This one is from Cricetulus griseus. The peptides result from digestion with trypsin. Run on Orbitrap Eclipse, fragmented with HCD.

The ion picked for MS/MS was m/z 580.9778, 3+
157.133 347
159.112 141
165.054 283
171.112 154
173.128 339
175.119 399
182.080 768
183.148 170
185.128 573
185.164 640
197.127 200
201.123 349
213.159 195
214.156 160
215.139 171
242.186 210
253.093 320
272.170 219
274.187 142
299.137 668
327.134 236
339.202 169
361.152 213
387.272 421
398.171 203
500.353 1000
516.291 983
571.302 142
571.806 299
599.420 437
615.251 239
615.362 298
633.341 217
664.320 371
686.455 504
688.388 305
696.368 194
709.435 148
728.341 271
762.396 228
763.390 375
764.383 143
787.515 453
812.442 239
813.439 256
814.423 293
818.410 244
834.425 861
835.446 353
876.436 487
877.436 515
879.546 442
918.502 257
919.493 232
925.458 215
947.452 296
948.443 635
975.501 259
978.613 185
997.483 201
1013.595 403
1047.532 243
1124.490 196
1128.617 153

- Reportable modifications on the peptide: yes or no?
  Negative.

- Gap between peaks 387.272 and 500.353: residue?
  That is a gap of 113.081, so it matches leucine or isoleucine (L/I) (residue mass 113.084).

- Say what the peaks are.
  a2 = 173.128 | y1 = 175.119 | b2 = 201.123 | y2 = 274.187 | y3 = 387.272 | y4 = 500.353 | y5 = 599.420 | y11²⁺ = 633.341 | y6 = 686.455 | b6 = 728.341 | y13-NH3²⁺ = 762.396 | y14²⁺ = 814.423 | y9 = 1013.595 | b10-H2O = 1124.490 | y10 = 1128.617

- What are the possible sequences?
  #1 LSFQHDPETSVLIVR 0.99

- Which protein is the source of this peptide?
  Neutral alpha-glucosidase AB (Ganab, A0A8C2MU62), residues 937 to 951 (not unique: other genes encoding it, 1).